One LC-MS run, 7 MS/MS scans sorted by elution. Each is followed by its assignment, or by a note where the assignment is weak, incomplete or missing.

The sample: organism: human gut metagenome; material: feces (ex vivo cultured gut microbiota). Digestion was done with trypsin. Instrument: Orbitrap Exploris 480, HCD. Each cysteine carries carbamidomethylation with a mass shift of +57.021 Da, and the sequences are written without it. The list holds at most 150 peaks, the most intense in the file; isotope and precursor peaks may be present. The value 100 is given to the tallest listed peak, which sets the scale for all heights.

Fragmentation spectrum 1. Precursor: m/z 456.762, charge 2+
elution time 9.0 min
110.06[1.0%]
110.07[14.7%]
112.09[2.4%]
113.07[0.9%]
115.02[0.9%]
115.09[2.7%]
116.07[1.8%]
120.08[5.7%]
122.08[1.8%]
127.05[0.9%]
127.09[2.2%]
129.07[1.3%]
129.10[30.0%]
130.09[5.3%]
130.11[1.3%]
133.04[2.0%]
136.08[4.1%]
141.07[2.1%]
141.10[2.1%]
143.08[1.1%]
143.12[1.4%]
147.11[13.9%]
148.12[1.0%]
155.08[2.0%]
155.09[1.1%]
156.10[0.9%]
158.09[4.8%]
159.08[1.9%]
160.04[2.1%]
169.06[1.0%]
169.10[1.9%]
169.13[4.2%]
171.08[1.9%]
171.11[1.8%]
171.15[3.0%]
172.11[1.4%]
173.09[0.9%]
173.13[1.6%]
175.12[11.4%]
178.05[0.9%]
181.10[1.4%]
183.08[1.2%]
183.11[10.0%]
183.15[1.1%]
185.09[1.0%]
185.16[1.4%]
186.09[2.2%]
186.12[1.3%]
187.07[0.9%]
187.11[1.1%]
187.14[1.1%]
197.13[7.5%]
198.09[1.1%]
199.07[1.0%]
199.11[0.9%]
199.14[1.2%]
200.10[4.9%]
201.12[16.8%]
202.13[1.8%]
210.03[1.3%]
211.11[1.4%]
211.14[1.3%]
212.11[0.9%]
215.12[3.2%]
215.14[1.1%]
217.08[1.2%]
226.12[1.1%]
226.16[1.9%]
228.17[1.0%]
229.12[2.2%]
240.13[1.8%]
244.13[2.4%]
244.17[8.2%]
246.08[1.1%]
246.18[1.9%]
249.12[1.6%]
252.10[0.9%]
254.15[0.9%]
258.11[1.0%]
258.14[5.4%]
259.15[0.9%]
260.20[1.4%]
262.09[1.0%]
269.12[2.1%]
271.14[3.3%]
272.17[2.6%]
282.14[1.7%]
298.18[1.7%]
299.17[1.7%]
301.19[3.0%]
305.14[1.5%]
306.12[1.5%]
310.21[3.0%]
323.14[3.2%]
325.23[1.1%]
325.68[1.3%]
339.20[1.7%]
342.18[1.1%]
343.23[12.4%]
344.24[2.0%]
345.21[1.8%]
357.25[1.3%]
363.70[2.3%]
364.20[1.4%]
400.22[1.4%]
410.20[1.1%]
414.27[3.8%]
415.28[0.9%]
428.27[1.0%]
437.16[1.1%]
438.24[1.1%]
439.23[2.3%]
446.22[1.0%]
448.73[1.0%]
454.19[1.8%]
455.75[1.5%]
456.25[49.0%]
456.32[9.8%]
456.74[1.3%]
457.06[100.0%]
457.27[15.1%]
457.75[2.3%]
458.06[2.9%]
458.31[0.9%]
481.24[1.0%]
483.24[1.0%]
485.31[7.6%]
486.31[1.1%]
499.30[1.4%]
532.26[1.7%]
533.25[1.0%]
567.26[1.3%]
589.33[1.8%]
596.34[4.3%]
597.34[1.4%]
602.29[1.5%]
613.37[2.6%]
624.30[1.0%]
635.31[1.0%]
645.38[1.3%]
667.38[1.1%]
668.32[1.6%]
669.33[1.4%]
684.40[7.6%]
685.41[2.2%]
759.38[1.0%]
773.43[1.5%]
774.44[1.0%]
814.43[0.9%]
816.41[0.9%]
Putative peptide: EVAQAAPVK
Posterior probability: 99%
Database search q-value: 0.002
Neutral mass: 911.509 Da
Residues whose order the peaks leave open: E1-V2
Ion assignments:
y1-H2O	129.10
y1-NH3	130.09
y1-H2O isotope	130.11
y1	147.11
y1 isotope	148.12
a2	201.12
a2 isotope	202.13
b2-H2O	211.11
y2-H2O	228.17
b2	229.12
internal AAP	240.13
y2	246.18
internal AQA	271.14
b3-H2O	282.14
internal VAQ	299.17
y3-H2O	325.23
internal AAPV	339.20
internal AQAA	342.18
y3	343.23
y3 isotope	344.24
b4-H2O	410.20
y4	414.27
y4 isotope	415.28
b5-H2O	481.24
y5	485.31
y5 isotope	486.31
y6-NH3	596.34
y6	613.37
y7-NH3	667.38
y7	684.40
y7 isotope	685.41

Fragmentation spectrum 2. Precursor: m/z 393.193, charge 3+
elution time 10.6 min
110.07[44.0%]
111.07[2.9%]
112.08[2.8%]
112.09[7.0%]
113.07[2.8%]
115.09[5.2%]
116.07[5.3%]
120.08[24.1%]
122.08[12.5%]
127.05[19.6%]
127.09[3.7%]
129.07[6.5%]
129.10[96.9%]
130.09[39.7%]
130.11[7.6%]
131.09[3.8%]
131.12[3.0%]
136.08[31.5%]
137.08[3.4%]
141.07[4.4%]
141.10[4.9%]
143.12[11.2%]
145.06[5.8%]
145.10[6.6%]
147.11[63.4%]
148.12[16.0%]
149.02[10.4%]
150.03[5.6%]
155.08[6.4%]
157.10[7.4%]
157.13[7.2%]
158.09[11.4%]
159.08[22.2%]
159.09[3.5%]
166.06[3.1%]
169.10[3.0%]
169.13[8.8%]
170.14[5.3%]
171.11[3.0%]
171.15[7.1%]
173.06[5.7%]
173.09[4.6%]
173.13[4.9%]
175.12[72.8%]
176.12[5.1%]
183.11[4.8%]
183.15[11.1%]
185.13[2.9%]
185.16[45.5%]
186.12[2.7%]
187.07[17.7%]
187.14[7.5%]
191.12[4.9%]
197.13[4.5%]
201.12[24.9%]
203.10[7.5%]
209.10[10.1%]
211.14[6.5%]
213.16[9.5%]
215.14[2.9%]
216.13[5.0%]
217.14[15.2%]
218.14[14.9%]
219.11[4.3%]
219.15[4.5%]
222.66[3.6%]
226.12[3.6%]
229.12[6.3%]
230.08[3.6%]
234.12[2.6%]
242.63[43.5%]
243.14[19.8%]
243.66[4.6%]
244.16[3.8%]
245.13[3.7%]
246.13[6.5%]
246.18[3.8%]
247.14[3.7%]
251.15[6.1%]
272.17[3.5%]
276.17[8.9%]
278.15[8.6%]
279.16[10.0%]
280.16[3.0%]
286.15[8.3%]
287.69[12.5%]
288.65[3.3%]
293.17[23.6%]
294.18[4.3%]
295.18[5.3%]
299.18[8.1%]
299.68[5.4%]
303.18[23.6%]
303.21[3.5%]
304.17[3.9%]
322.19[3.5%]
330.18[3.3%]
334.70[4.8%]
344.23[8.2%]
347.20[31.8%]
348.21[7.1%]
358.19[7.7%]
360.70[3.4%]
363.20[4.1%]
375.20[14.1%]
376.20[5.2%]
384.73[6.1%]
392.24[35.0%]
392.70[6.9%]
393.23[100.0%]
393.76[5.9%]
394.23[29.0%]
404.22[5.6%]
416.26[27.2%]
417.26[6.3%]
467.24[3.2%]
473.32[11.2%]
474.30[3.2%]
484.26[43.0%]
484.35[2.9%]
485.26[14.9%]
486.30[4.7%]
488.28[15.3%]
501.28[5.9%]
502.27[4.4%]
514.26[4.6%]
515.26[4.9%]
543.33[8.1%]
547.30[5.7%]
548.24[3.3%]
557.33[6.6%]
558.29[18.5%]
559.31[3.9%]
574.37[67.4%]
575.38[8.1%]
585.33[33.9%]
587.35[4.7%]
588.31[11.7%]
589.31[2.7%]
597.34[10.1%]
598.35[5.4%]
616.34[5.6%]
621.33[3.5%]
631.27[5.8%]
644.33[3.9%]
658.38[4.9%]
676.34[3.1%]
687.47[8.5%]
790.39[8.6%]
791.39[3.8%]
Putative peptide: not identified
Neutral mass: 1176.557 Da

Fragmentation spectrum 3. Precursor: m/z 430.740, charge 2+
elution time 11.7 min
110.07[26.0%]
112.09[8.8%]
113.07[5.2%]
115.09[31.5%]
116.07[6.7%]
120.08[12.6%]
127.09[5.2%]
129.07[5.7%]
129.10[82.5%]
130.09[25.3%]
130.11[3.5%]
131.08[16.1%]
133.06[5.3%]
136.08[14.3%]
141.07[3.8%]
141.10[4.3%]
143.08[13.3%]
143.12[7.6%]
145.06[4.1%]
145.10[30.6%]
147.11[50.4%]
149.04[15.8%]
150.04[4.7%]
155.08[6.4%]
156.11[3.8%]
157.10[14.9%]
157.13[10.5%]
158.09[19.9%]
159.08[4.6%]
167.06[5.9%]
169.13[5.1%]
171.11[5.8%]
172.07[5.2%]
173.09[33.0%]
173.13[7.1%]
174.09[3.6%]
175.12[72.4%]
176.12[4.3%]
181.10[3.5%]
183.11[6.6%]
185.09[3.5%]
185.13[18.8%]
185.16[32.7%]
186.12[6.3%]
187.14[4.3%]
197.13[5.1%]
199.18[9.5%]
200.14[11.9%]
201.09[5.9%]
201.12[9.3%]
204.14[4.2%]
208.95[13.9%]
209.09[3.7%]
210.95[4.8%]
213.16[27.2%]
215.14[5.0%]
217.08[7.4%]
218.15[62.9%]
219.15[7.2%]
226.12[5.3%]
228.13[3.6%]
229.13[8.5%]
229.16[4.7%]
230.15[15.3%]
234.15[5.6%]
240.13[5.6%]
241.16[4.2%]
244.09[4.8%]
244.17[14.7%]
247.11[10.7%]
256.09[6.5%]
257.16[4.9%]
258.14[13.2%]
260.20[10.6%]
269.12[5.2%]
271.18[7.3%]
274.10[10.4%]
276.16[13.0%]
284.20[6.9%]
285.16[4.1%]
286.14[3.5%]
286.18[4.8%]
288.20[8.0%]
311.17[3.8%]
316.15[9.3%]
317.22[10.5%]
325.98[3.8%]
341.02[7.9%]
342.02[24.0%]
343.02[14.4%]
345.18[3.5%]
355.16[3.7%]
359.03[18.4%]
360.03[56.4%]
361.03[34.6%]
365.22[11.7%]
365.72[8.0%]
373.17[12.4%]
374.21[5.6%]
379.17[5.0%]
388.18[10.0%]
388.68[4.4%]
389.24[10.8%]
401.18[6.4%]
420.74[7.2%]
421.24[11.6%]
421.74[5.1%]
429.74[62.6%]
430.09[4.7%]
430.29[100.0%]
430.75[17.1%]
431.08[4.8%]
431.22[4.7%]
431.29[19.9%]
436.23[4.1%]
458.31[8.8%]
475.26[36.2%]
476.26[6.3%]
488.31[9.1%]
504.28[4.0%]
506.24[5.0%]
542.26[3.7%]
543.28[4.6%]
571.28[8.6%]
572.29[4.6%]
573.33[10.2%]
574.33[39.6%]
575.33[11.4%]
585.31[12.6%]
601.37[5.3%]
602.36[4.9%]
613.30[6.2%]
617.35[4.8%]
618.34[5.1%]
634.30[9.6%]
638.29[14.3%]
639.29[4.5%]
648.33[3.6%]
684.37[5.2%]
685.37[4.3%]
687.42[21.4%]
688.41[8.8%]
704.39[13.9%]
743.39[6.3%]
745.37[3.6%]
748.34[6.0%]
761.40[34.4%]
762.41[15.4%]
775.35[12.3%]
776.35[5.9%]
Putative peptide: VGSEVIEK
Posterior probability: 90%
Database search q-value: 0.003
Neutral mass: 859.465 Da
Residues whose order the peaks leave open: none
Ion assignments:
a2	129.10
y1-NH3	130.09
a2 isotope	130.11
y1	147.11
b2	157.10
b3-H2O	226.12
internal GSE-H2O	256.09
y2-H2O	258.14
internal GSE	274.10
y2	276.16
internal SEV	316.15
a4	345.18
b4-H2O	355.16
b4	373.17
y3	389.24
y4	488.31
y5	617.35
y6	704.39
y7-H2O	743.39
y7	761.40
y7 isotope	762.41

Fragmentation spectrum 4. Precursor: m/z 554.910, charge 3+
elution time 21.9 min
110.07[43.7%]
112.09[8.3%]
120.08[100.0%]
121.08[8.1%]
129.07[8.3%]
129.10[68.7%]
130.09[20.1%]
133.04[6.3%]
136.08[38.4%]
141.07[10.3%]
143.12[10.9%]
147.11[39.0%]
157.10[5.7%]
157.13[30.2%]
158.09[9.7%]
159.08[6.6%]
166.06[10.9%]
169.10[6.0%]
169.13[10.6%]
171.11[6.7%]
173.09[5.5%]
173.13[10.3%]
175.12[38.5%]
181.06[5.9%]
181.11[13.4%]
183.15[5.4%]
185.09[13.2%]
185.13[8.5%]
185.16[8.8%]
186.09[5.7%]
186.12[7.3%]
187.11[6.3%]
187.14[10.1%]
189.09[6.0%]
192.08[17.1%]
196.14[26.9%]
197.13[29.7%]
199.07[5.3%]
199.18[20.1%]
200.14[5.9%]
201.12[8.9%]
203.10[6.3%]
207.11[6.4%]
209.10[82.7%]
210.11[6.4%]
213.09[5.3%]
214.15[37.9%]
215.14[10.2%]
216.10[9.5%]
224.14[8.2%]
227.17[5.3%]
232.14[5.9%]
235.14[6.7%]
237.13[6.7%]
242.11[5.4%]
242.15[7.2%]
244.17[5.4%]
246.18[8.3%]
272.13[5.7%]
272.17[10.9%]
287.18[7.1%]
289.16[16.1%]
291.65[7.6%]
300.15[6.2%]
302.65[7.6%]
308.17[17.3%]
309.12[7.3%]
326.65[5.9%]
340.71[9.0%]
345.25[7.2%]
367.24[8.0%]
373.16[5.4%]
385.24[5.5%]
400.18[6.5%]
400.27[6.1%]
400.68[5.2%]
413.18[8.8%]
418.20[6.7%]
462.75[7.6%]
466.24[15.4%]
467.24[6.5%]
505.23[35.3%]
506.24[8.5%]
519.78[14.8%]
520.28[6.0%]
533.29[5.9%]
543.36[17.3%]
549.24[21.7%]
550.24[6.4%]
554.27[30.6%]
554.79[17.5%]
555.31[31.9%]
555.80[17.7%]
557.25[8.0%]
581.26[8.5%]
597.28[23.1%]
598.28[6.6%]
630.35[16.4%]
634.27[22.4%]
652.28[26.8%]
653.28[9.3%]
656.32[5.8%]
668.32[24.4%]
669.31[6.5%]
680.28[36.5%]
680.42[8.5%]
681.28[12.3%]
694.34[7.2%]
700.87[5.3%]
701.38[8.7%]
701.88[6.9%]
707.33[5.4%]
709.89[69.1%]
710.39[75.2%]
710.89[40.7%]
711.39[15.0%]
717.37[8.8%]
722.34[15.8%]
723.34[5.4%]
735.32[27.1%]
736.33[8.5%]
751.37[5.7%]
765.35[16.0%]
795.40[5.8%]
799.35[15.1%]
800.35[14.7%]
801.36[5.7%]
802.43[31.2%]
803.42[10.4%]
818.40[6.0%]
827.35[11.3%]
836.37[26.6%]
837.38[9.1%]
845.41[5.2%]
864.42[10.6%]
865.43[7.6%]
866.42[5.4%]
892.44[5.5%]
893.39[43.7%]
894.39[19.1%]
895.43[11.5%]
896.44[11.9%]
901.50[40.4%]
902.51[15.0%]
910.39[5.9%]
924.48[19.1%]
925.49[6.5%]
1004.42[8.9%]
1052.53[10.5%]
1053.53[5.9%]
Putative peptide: YRDNMFTTESENR
Posterior probability: 99%
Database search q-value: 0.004
Neutral mass: 1661.708 Da
Residues whose order the peaks leave open: Y1-N4
Ion assignments:
imm. R-NH3	112.09
imm. F	120.08
imm. F isotope	121.08
imm. Y	136.08
y1-NH3	158.09
y1	175.12
y2-NH3	272.13
y2	289.16
y3	418.20
y4	505.23
y4 isotope	506.24
b4	549.24
b4 isotope	550.24
y5	634.27
a5	652.28
a5 isotope	653.28
b5	680.28
b5 isotope	681.28
y6	735.32
y6 isotope	736.33
a6	799.35
a6 isotope	800.35
a6 2nd isotope	801.36
b6	827.35
y7	836.37
y7 isotope	837.38
b7-H2O	910.39

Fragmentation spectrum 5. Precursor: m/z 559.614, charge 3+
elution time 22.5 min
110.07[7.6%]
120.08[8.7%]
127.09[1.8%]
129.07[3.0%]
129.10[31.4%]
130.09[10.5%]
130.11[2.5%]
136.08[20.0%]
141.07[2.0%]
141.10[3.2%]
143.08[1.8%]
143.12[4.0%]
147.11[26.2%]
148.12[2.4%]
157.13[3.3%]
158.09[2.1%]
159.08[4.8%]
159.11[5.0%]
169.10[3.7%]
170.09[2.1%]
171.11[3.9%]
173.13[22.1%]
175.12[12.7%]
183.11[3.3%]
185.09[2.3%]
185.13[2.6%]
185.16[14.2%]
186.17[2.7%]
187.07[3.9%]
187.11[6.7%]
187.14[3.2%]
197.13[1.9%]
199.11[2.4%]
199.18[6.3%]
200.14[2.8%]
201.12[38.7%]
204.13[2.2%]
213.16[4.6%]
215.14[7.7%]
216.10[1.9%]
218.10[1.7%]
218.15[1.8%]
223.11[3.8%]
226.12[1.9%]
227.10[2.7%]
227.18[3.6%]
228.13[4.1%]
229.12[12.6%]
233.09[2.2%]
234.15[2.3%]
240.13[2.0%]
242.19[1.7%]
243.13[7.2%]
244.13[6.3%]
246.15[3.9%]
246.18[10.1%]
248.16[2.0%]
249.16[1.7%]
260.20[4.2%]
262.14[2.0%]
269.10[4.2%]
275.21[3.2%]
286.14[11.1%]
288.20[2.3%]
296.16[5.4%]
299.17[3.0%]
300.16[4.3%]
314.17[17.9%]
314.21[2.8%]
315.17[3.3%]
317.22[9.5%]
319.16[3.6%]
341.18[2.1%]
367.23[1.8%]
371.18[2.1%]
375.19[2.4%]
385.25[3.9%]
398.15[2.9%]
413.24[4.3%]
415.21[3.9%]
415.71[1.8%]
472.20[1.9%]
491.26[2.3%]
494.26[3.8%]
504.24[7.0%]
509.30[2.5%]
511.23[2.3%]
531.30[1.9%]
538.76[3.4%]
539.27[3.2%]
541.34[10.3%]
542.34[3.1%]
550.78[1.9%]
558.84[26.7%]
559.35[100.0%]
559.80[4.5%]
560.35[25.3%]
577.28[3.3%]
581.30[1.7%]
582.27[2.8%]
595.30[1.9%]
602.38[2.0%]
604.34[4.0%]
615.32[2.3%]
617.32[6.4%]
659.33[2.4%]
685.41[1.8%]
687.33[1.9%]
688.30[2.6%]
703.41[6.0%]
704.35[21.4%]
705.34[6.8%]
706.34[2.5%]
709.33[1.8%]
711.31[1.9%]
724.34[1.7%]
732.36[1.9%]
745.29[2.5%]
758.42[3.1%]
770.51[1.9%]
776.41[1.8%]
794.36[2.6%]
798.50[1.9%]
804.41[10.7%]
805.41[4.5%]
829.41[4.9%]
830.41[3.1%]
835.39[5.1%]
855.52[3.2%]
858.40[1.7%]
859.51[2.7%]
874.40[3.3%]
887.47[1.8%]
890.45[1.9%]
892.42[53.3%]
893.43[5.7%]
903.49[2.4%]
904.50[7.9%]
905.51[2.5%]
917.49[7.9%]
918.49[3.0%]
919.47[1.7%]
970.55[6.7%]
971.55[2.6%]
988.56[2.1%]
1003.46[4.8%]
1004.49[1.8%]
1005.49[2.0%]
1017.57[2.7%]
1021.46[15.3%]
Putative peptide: unknown
Neutral mass: 1675.820 Da

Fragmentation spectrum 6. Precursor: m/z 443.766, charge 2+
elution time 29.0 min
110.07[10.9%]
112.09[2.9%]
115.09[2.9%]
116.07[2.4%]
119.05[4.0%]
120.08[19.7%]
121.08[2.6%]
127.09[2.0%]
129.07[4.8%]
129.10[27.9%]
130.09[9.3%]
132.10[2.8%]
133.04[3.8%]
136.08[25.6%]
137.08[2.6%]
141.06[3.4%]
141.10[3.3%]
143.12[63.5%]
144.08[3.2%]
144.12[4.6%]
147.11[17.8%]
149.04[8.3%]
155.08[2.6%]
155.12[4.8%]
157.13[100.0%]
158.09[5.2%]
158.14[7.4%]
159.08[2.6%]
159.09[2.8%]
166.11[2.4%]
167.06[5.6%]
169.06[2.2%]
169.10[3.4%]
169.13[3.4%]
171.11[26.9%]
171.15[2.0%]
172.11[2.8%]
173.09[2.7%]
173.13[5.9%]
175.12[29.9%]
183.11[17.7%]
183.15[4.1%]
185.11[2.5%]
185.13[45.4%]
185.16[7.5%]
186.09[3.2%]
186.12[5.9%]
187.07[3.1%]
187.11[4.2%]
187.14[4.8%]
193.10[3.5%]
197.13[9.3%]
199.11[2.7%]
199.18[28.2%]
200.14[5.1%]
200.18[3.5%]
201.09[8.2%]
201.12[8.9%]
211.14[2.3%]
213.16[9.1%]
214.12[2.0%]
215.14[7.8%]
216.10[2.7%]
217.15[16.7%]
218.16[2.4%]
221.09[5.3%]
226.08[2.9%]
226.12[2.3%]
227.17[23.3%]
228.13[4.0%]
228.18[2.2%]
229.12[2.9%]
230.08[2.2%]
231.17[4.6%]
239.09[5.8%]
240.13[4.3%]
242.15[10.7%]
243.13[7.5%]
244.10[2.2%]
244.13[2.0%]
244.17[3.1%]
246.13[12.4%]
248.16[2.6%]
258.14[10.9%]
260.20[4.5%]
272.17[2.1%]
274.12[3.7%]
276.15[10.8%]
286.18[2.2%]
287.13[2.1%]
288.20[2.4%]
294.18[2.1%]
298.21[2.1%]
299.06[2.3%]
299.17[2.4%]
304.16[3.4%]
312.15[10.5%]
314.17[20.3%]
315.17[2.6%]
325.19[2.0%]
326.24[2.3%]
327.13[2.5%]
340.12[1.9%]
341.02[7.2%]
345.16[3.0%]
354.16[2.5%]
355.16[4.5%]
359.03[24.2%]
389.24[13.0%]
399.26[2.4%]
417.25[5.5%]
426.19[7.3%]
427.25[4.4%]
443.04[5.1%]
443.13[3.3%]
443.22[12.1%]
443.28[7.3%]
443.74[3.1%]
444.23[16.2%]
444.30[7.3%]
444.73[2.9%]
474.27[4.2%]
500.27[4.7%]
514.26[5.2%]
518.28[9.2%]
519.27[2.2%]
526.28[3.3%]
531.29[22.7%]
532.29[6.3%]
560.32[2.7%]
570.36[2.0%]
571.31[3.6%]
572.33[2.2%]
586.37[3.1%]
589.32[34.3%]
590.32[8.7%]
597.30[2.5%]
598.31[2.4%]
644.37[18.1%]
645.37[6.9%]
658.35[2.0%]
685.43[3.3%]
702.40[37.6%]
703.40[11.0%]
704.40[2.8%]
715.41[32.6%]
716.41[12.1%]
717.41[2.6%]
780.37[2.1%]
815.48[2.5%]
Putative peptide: ALIAELEK
Posterior probability: 98%
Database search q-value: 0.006
Neutral mass: 885.517 Da
Residues whose order the peaks leave open: none
Ion assignments:
y1-H2O	129.10
y1-NH3	130.09
y1	147.11
a2	157.13
a2 isotope	158.14
b2	185.13
y2-H2O	258.14
y2	276.15
b3	298.21
internal IAE	314.17
internal IAE isotope	315.17
y3	389.24
internal LIAE	427.25
y4-H2O	500.27
y4	518.28
y5	589.32
y5 isotope	590.32
y6	702.40
y6 isotope	703.40
y6 2nd isotope	704.40
y7	815.48

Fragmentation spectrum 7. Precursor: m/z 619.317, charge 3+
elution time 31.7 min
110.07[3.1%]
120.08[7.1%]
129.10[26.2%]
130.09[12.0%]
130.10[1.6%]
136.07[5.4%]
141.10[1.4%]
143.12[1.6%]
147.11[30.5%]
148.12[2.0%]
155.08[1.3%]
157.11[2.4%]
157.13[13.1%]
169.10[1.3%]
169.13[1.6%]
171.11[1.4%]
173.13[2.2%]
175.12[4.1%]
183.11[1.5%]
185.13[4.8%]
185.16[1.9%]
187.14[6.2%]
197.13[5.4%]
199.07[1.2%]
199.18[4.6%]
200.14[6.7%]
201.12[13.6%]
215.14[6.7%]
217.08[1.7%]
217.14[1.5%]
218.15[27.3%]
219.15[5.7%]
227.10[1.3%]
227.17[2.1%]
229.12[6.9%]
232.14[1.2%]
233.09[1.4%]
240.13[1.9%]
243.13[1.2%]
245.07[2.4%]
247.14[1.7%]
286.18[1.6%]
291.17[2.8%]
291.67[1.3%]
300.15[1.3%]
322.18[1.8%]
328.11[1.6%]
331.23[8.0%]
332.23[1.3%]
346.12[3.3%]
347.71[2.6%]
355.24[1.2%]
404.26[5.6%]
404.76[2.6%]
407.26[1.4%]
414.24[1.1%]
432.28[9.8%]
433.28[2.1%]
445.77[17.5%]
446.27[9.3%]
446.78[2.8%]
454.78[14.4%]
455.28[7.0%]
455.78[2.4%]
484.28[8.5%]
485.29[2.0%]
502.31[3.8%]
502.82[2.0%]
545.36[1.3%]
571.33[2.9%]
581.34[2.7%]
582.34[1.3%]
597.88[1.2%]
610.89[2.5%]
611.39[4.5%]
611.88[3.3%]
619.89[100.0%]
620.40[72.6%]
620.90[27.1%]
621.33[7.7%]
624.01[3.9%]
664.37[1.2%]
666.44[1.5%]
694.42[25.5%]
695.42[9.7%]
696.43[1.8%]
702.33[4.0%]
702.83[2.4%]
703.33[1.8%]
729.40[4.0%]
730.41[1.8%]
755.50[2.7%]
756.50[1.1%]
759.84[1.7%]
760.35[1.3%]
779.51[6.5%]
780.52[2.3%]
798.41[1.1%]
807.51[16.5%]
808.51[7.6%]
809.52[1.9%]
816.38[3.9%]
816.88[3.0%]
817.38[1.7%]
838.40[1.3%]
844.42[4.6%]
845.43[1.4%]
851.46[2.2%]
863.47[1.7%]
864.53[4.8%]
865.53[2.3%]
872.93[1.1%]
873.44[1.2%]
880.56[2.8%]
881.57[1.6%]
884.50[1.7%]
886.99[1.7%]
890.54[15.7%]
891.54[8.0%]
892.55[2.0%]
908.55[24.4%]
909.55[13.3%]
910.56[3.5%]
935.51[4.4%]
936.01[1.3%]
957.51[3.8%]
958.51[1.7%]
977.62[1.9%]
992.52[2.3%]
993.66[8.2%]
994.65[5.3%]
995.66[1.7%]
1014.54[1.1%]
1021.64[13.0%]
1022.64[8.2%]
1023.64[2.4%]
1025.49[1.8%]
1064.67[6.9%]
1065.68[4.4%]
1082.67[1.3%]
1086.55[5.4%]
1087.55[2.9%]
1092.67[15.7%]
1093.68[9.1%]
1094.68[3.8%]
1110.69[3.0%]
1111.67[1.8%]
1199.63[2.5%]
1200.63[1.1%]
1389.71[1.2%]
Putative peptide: unassigned
Neutral mass: 1854.929 Da
Several fragments fit a peptide of similar m/z: RVVEPLITLAK [z=2] - y1 147.11, y2 218.15, y3 331.23, b3 355.24, y4 432.28, b4 484.28, b5 581.34, b6 694.42, y7 755.50, b7 807.51, b8 908.55, b9 1021.64, b10 1092.67